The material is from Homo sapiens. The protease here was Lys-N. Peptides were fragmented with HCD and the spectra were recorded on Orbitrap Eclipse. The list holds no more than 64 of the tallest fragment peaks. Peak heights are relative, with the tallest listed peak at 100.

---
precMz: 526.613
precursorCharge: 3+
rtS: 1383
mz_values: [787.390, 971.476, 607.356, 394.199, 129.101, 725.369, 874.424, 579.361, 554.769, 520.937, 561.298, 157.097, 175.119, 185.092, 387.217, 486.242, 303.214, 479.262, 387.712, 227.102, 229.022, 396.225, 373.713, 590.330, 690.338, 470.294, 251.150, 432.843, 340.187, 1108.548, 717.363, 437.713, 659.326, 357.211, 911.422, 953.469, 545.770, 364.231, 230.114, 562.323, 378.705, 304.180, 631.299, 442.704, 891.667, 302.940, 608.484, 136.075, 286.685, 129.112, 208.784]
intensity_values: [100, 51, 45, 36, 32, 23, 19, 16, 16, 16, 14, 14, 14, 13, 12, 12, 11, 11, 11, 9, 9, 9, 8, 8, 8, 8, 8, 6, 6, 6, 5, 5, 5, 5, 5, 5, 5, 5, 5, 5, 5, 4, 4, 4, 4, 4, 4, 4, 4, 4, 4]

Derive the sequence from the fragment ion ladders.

The precursor is at m/z 526.613, its charge is 3+, and its neutral mass is 1576.817 Da.

y ions read from the C-terminal end; the starting point is water plus a proton (19.018):
y1 175.119: +156.101 = R
y2 303.214: +128.095 = K
y4 561.298: +258.084 = perhaps E + E
y5 690.338: +129.040 = E
y6 787.390: +97.052 = P
y7 874.424: +87.034 = S
y8 971.476: +97.052 = P
y9 1108.548: +137.072 = H
From the end of the y ladder to the whole peptide (MH+): 469.28 = unidentified residues

b ladder (N-terminus first), start = proton (1.007):
b 357.211: +356.204 = unidentified residues
b 470.294: +113.083 = L/I
b 607.356: +137.062 = H

From these steps alone: {356.204}LHPSPE{258.084}KR. Mass does not tell L from I, so L stands for either.

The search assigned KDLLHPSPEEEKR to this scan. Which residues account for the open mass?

The gap of 356.204 is KDL, calculated 356.206.
The gap of 258.084 is EE, calculated 258.085.
Total: 1576.821 Da calculated, 1576.817 Da from the precursor.

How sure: 0.99
Ions assigned:
- 175.119: y1
- 303.214: y2
- 561.298: y4
- 690.338: y5
- 787.390: y6
- 394.199: y6^2+
- 874.424: y7
- 437.713: y7^2+
- 971.476: y8
- 486.242: y8^2+
- 1108.548: y9
- 554.769: y9^2+
- 725.369: y12^2+
- 357.211: b3
- 470.294: b4
- 607.356: b5
- 304.180: b5^2+
- 396.225: b7^2+
- 953.469: y8-18
- 545.770: y9-18^2+
- 227.102: b2-17
- 340.187: b3-17
- 590.330: b5-17
- 387.217: b7-18^2+
- 387.712: b7-17^2+
- 579.361: a5
- 520.937: parent-17^3+
- 157.097: int(PS-28)
- 185.092: int(PS)
- 251.150: int(LH)
- 364.231: int(LLH)
- 479.262: int(DLLH)
- 129.112: imm(R)